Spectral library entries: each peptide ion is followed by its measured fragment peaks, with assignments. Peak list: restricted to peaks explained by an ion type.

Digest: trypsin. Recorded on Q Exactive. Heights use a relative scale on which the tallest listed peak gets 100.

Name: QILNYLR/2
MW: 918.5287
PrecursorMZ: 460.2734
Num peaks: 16
112.088 8 R-NH3 immonium
136.076 52 Y immonium
158.093 16 y1-NH3+
175.119 62 y1+
214.155 35 a2+
224.140 16 b2-H2O+
225.123 9 b2-NH3+
271.177 11 y2-NH3+
288.204 11 y2+
391.198 6 internal LNY
434.241 4 y3-NH3+
451.267 28 y3+
548.283 12 y4-NH3+
565.312 53 y4+
661.370 8 y5-NH3+
678.396 100 y5+
Assignment confidence: almost certain

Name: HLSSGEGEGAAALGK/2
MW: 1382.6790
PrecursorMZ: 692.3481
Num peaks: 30
110.069 100 H immonium
129.103 30 y1-H2O+
130.086 10 y1-NH3+
147.113 13 y1+
186.124 6 y2-H2O+
187.072 4 internal GE
204.135 37 y2+
223.156 92 a2+
242.150 3 internal ALG
244.093 3 internal GEG
251.150 67 b2+
317.219 19 y3+
338.183 4 b3+
388.258 17 y4+
399.175 3 b8++
427.684 12 b9++
454.201 3 b10-H2O++
459.292 7 y5+
463.205 3 b10++
489.718 3 b11-H2O++
587.350 4 y7+
611.280 6 b6+
773.412 6 y9+
797.337 6 b8+
836.357 3 b9-H2O+
854.363 14 b9+
925.393 13 b10+
996.434 15 b11+
1067.468 7 b12+
1133.532 29 y13+
Assignment confidence: almost certain

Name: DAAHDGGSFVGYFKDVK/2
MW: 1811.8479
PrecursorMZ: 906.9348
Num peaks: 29
110.072 100 H immonium
120.081 34 F immonium
129.103 57 y1-H2O+
130.087 5 y1-NH3+
147.113 20 y1+
159.077 10 a2+
181.109 8 internal AH-CO
187.072 12 b2+
209.105 4 internal AH
244.130 4 internal KD
246.181 18 y2+
253.094 21 internal HD
276.172 11 internal FK
343.199 3 y3-H2O+
361.209 18 y3+
367.173 18 a4+
391.200 3 internal FKD
395.166 16 b4+
489.303 11 y4+
510.196 16 b5+
624.234 4 b7+
636.370 8 y5+
693.255 4 b8-H2O+
711.265 6 b8+
856.453 11 y7+
858.342 7 b9+
957.394 10 b10+
1014.413 6 b11+
1303.671 6 y12+
Assignment confidence: almost certain

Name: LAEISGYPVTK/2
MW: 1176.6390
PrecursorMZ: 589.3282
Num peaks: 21
102.055 10 E immonium
129.102 11 y1-H2O+
130.086 4 y1-NH3+
136.076 15 Y immonium
147.113 11 y1+
157.134 52 a2+
169.134 13 internal PV-CO
183.113 4 internal IS-H2O
185.129 66 b2+
197.129 29 internal PV
201.087 15 internal AE
201.123 6 internal IS
230.150 10 y2-H2O+
248.161 28 y2+
298.177 14 internal PVT
308.125 4 internal SGY
314.171 35 b3+
426.274 4 y4-H2O+
444.283 100 y4+
664.367 9 y6+
751.395 50 y7+
Assignment confidence: almost certain

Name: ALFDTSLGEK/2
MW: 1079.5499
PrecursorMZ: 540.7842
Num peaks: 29
120.081 100 F immonium
129.103 21 y1-H2O+
130.087 9 y1-NH3+
147.113 15 y1+
157.134 100 a2+
159.077 2 internal GE-CO
171.077 3 internal TS-H2O
171.114 2 internal LG
173.129 46 internal SL-CO
185.129 23 b2+
187.072 2 internal GE
189.088 3 internal TS
201.124 12 internal SL
258.145 8 y2-H2O+
263.104 12 internal FD
276.156 4 y2+
286.105 6 internal DTS-H2O
304.114 2 internal DTS
315.167 3 y3-H2O+
333.177 37 y3+
346.142 3 internal FDT-H2O
364.151 3 internal FDT
446.263 15 y4+
533.295 14 y5+
634.342 33 y6+
731.358 6 y7-H2O+
749.370 35 y7+
878.426 3 y8-H2O+
896.438 42 y8+
Assignment confidence: almost certain

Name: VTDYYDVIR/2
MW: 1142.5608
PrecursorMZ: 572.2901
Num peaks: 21
136.076 100 Y immonium
158.093 15 y1-NH3+
173.129 70 a2+
175.120 66 y1+
183.113 21 b2-H2O+
201.124 31 b2+
217.083 11 internal TD
251.103 29 internal DY-CO
271.177 13 y2-NH3+
279.099 21 internal DY
288.203 11 y2+
298.139 17 b3-H2O+
378.165 9 internal YDV
387.272 58 y3+
442.161 15 internal DYY
502.304 26 y4+
557.188 17 internal DYYD
665.363 52 y5+
828.427 81 y6+
943.455 96 y7+
1044.506 43 y8+
Assignment confidence: almost certain